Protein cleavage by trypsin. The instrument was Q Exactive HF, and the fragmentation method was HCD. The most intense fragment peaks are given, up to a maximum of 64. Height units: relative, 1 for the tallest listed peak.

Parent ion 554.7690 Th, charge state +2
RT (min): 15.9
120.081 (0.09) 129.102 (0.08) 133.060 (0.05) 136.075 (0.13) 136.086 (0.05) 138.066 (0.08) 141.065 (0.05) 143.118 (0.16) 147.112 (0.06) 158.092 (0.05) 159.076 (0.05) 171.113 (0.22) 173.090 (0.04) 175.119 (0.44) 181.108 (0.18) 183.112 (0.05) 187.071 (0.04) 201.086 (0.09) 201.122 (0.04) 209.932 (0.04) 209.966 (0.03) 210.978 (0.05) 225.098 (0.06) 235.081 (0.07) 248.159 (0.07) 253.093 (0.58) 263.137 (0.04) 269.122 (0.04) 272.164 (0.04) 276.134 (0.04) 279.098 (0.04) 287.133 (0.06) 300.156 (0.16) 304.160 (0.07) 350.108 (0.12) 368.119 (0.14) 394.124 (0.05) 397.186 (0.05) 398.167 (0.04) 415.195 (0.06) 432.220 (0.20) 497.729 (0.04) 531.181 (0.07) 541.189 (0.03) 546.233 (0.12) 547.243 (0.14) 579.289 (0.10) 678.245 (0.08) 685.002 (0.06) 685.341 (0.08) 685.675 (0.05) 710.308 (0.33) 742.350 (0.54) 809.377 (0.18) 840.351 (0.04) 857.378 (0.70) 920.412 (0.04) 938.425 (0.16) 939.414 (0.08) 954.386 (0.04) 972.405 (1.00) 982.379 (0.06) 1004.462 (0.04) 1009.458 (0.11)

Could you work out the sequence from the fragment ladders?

The precursor has m/z 554.7690 and charge 2+, which gives a neutral mass of 1107.523 Da.

Series: y; read from: C-terminus; start: water plus a proton (19.018):
y1 175.119: +156.101 = R
y2 304.160: +129.041 = E
y3 432.220: +128.060 = Q
y4 547.243: +115.023 = D
y5 710.308: +163.065 = Y
y6 809.377: +99.069 = V
y7 938.425: +129.048 = E
y8 1009.458: +71.033 = A
Subtract the last y ion from the whole peptide (MH+): 99.07 = V

b ladder, read from the N-terminal end, beginning with a proton (1.007):
b2 171.113: +170.106 = a gap that fits A + V, or G + L/I (order open)
b3 300.156: +129.043 = E

This spectrum was matched to VAEVYDQER, which has a computed mass of 1107.520 Da.

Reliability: 99%
Annotated peaks:
- 136.075: imm. Y
- 143.118: a2
- 158.092: y1-NH3
- 171.113: b2
- 175.119: y1
- 272.164: a3
- 287.133: y2-NH3
- 300.156: b3
- 304.160: y2
- 415.195: y3-NH3
- 432.220: y3
- 547.243: y4
- 710.308: y5
- 809.377: y6
- 920.412: y7-H2O
- 938.425: y7
- 1009.458: y8